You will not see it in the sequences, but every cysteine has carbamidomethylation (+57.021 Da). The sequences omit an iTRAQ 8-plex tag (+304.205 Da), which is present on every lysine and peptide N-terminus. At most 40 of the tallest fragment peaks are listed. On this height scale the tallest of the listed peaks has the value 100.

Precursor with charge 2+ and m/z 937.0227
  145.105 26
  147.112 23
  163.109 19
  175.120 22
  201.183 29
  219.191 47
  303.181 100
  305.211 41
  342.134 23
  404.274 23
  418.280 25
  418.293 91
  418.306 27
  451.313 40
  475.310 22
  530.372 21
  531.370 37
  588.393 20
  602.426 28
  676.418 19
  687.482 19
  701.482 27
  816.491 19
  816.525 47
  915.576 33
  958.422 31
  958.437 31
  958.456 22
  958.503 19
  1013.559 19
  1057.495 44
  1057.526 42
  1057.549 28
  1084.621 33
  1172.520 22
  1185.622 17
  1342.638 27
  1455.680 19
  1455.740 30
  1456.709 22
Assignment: LLAVDVPMASGPDQR (0.99)
Elemental formula: C74[13C]7H137N22[15N]O25S | Error: +12.1 ppm | Explained intensity: 47% | Bonds covered: 8 of 14 | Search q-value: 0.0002 | Order not shown by the fragments: P7-D13
Annotation:
* 175.120 = y1
* 303.181 = y2
* 305.211 = whole tag
* 418.293 = b1
* 531.370 = b2
* 602.426 = b3
* 701.482 = b4
* 816.525 = b5
* 915.576 = b6
* 958.437 = y9
* 1057.495 = y10
* 1172.520 = y11
* 1342.638 = y13
* 1455.740 = y14

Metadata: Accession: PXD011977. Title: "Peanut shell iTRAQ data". The sample analysed here came from Arachis hypogaea. Sample details: run type: fraction series; material: shell; extract: high-pH reversed-phase peptide fraction; itraq channels: mixed treatment conditions. Protease for the digest: trypsin. For these measurements the instrument was TripleTOF 5600.